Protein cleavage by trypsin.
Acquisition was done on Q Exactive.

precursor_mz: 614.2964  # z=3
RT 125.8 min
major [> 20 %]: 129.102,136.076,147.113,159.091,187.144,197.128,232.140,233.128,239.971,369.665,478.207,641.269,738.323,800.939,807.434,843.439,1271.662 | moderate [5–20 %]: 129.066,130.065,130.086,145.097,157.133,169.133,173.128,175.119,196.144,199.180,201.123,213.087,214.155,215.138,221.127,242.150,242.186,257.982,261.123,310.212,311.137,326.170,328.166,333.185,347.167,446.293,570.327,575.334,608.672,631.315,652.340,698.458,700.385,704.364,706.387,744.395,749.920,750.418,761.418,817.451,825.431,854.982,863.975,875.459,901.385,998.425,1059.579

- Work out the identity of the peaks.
  - 136.076: Y immonium
- 175.119: y1
- 232.140: y2
- 347.167: y3
- 369.665: y6^2+
- 478.207: y4
- 641.269: y5
- 738.323: y6
- 825.431: b7-18
- 843.439: b7
- 901.385: y7

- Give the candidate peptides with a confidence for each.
  GKYFVTFPYPYMN(+0.98)GR, 0.98